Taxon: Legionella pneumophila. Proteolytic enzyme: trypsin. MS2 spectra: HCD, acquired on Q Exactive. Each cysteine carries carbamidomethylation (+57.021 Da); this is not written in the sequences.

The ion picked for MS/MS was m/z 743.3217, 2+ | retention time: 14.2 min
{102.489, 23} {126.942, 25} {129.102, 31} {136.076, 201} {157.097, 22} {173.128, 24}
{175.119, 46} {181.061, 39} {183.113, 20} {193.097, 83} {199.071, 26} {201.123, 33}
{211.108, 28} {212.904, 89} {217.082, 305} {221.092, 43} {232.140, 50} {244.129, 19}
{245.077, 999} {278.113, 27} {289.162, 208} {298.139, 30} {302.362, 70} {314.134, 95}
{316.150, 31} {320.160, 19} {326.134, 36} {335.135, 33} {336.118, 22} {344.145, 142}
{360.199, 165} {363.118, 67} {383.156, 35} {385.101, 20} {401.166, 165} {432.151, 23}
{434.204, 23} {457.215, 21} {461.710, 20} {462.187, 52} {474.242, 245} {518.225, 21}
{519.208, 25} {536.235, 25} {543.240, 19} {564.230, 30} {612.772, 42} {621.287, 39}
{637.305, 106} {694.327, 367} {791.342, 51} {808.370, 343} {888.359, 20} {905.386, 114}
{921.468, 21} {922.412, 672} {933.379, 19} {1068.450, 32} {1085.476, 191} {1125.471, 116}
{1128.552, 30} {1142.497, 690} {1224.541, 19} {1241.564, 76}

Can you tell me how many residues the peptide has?
Length: 14 residues.

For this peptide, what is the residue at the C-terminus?
That is arginine (R).

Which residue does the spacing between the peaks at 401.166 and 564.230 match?
Difference 163.064, in line with tyrosine (Y) (residue mass 163.063).

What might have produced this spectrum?
DEVGYNNGYNAGGR
Confidence: firm
Next best: none found

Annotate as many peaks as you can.
129.102 -> int(VG-CO), 136.076 -> imm(Y), 157.097 -> int(VG), 175.119 -> y1, 193.097 -> int(GY-CO), 217.082 -> a2, 221.092 -> int(GY), 232.140 -> y2, 245.077 -> b2, 278.113 -> int(YN), 289.162 -> y3, 316.150 -> a3, 320.160 -> int(VGY), 326.134 -> b3-H2O, 335.135 -> int(GYN), 344.145 -> b3, 360.199 -> y4, 383.156 -> b4-H2O, 401.166 -> b4, 434.204 -> int(VGYN), 457.215 -> y5-NH3, 461.710 -> y9 2+, 474.242 -> y5, 536.235 -> a5, 543.240 -> y10 2+, 564.230 -> b5, 612.772 -> y12-NH3 2+, 621.287 -> y12 2+, 637.305 -> y6, 694.327 -> y7, 791.342 -> y8-NH3, 808.370 -> y8, 905.386 -> y9-NH3, 922.412 -> y9, 1068.450 -> y10-NH3, 1085.476 -> y10, 1125.471 -> y11-NH3, 1142.497 -> y11, 1224.541 -> y12-NH3, 1241.564 -> y12

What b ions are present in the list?
b2, b3, b4 and b5.

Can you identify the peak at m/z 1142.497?
m/z 1142.497 corresponds to y11, i.e. the last 11 residues (GYNNGYNAGGR), charge 1+.

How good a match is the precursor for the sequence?
The deviation from the calculated m/z of 743.3213 is +0.5 ppm.